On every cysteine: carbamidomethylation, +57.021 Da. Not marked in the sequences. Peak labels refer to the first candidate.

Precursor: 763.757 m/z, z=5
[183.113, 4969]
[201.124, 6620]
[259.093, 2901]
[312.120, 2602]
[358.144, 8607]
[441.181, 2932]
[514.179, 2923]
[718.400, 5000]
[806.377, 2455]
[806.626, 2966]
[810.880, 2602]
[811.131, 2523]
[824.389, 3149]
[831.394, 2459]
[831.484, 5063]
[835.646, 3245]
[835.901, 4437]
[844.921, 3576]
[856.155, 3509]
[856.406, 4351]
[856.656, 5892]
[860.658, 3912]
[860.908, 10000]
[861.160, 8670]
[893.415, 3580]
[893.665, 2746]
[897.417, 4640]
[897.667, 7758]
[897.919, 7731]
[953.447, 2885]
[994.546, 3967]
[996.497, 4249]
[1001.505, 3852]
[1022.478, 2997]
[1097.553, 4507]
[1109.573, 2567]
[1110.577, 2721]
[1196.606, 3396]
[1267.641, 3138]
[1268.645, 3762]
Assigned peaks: a2 (201.124); b3-H2O (358.144); y20+++ (824.389); y14++ (844.921); y16++ (953.447); y8 (996.497); y9 (1097.553)
Putative IDs:
1. EVM(+15.99)TVDHTSTNLEWLHGCPPPYHTFEEPTFVK - possible
Neutral mass: 3813.749 Da

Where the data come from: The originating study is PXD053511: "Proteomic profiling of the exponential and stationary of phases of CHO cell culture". Sample source (organism): Cricetulus griseus. Protein cleavage by trypsin. The spectra come from Orbitrap Eclipse, and fragmentation was by HCD.